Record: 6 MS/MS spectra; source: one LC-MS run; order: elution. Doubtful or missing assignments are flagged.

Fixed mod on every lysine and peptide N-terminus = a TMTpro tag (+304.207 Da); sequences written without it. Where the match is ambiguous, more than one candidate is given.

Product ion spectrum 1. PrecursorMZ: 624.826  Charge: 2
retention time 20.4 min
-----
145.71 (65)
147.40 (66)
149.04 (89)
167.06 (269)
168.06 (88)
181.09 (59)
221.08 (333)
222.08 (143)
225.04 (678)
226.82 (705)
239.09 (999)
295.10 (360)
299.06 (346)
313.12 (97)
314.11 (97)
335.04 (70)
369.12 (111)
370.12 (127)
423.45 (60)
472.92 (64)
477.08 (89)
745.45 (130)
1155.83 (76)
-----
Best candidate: not identified

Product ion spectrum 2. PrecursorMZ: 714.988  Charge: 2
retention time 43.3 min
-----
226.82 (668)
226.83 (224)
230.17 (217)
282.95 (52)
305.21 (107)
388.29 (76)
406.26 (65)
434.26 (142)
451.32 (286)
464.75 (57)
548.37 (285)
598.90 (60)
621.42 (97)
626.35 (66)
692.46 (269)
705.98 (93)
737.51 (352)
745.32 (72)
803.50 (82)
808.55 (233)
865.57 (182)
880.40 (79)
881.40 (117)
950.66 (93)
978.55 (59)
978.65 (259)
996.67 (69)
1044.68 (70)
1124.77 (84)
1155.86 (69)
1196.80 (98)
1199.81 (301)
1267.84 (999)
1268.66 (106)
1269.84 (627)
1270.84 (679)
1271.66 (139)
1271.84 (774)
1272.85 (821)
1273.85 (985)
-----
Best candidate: no confident match

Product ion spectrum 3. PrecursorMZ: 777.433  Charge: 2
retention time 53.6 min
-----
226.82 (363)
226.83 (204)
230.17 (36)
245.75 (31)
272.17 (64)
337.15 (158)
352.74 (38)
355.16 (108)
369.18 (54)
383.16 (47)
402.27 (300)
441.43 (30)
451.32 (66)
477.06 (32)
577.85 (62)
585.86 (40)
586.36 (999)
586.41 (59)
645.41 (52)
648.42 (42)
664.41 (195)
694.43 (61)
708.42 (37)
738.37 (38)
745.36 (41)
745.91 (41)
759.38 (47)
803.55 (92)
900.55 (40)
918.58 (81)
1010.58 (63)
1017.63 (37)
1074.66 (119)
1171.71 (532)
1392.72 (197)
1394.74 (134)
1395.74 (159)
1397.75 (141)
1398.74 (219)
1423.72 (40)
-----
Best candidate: unassigned

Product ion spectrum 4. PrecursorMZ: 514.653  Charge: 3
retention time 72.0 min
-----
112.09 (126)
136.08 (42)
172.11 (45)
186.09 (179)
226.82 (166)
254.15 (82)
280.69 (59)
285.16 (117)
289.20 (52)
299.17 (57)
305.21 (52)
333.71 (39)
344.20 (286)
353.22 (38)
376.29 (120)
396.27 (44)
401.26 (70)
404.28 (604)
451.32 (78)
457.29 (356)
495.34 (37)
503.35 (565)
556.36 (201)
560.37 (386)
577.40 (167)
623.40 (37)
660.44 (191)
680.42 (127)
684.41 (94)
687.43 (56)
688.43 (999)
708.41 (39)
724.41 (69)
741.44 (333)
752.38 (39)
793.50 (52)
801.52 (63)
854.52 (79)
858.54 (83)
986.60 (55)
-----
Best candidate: no reliable match

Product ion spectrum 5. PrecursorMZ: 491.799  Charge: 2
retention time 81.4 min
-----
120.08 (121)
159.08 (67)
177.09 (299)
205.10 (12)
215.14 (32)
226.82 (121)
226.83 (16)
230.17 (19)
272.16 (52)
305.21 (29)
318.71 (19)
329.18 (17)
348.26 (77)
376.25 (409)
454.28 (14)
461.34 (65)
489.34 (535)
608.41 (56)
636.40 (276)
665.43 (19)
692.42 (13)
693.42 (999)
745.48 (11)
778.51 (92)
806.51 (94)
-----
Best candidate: AIFGITG (confidence 0.80); else anything else (confidence 0.20)
Annotation:
* 120.08 = Imm-F
* 159.08 = y2-H2O
* 177.09 = y2
* 205.10 = internal-FG
* 215.14 = internal-IT
* 272.16 = y3-H2O
* 305.21 = whole tag
* 329.18 = y4-H2O
* 348.26 = a1
* 376.25 = b1
* 461.34 = a2
* 489.34 = b2
* 608.41 = a3
* 636.40 = b3
* 665.43 = a4
* 693.42 = b4
* 778.51 = a5
* 806.51 = b5

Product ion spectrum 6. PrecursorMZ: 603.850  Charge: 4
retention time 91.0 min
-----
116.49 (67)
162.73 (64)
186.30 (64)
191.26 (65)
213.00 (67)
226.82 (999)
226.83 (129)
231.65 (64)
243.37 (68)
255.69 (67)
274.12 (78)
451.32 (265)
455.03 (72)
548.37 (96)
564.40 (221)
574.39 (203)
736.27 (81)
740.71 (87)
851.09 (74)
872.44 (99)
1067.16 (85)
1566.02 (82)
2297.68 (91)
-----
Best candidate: unidentified

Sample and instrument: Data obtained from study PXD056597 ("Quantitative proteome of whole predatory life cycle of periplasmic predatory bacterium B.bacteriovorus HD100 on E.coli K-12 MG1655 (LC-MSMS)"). The material is from Bdellovibrio bacteriovorus HD100. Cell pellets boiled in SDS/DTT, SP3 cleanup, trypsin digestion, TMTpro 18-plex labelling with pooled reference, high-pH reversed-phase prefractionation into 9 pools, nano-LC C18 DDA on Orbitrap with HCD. Sample conditions: strain: HD100 and K-12 MG1655; material: cell pellet; genotype: wild type; medium: Ca/HEPES buffer. Protease: trypsin. Mass spectrometer: Orbitrap Fusion Lumos.